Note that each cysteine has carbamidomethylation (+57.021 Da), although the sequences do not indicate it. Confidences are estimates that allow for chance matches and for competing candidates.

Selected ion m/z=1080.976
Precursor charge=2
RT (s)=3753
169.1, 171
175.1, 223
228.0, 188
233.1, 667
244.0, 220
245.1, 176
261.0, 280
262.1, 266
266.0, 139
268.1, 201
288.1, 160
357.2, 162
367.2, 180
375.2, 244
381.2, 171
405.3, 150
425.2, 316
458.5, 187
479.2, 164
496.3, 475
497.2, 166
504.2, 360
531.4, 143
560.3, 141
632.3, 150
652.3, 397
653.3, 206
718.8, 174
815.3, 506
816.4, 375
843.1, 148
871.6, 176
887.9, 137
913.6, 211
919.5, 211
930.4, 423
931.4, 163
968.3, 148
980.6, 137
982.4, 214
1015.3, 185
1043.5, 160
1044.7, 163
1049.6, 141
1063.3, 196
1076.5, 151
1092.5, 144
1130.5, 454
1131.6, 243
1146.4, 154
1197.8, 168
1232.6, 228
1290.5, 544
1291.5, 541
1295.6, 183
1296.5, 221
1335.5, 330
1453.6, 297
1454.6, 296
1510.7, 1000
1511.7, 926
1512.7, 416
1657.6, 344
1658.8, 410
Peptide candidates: {"M[+15.9949]INEFGYCSLDYGVAYSR": "99%"}
Modifications: oxidation on M1
Calculated monoisotopic mass: 2159.9292 Da
Share of listed intensity explained: 61%
Backbone bonds with an ion: 15 of 17
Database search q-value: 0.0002
Protein match: Titin (TTN, Q8WZ42)
Neutral mass: 2159.937 Da
Interpreted peaks: y13 (1510.7) | y13 13C (1511.7) | a2 (233.1) | y11 (1290.5) | y11 13C (1291.5) | y7 (815.3) | y4 (496.3) | y10 (1130.5) | y8 (930.4) | y14 13C (1658.8) | y6 (652.3) | b4 (504.2) | y14 (1657.6) | y3 (425.2) | y12 (1453.6) | y12 13C (1454.6) | b2 (261.0) | y2 (262.1) | b3 (375.2) | y10 13C (1131.6) | y1 (175.1) | y2-H2O or b2-NH3 (244.0) | y6 13C (653.3) | y4 13C (497.2) | y4-NH3 (479.2) | y8 13C (931.4) | b3-H2O (357.2) | y9 (1043.5)

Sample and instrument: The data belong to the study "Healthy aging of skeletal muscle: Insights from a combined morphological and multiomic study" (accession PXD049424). The sample analysed here came from Homo sapiens. Cryosections lysed in SDS buffer with sonication, reduced (TCEP), alkylated (IAA), S-Trap trypsin digestion; nano-LC C18 120 min gradient, DIA acquisition on Orbitrap with iRT standards; MaxQuant library-based LFQ. Recorded for this sample: material: skeletal muscle biopsy; clinical group: healthy (no neuromuscular disorder); extract: whole tissue protein lysate, tryptic digest. Enzyme: trypsin. Fragmentation: HCD; instrument: Orbitrap Fusion Lumos. Low-resolution MS/MS; allow 0.5 m/z on fragment masses.